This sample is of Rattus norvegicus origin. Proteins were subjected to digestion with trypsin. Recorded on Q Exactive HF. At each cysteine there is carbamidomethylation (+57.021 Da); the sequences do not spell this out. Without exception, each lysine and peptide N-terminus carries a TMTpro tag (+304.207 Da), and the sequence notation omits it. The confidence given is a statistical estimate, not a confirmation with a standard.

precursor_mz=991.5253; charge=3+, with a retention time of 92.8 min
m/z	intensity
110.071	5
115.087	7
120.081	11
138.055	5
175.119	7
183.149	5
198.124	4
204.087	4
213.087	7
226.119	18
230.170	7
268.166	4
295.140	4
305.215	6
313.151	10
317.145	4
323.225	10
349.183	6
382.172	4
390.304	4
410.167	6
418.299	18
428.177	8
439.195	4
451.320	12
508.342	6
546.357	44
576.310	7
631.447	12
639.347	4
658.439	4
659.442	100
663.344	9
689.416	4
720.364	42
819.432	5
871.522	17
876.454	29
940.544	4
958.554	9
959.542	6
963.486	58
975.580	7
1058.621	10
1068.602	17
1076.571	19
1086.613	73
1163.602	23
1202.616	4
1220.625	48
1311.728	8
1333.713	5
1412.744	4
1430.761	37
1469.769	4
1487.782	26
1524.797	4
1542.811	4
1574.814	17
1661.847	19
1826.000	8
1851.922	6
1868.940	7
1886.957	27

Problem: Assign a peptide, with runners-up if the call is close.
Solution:
1) IQIPDSQPQSSGPLGSISGVGSGGLSSR [very strong]

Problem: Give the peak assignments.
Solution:
mz,ion
175.119,y1
349.183,y3
576.310,y6
663.344,y7
720.364,y8
819.432,y9
876.454,y10
963.486,y11
1076.571,y12
1163.602,y13
1220.625,y14
1333.713,y15
1430.761,y16
1487.782,y17
1574.814,y18
1661.847,y19
1886.957,y21
418.299,b1
546.357,b2
659.442,b3
871.522,b5
958.554,b6
1086.613,b7
1311.728,b9
1542.811,b12
1202.616,y14-H2O
1412.744,y16-H2O
1469.769,y17-H2O
1868.940,y21-H2O
940.544,b6-H2O
1068.602,b7-H2O
1524.797,b12-H2O
390.304,a1
631.447,a3
1058.621,a7
198.124,internal QP-CO
213.087,internal PD
226.119,internal QP
268.166,internal GPL
295.140,internal SQP-H2O
313.151,internal SQP
428.177,internal PDSQ
305.215,cleaved tag

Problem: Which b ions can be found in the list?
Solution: b1, b2, b3, b5, b6, b7, b9 and b12.

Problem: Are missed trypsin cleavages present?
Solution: Missed sites: 0.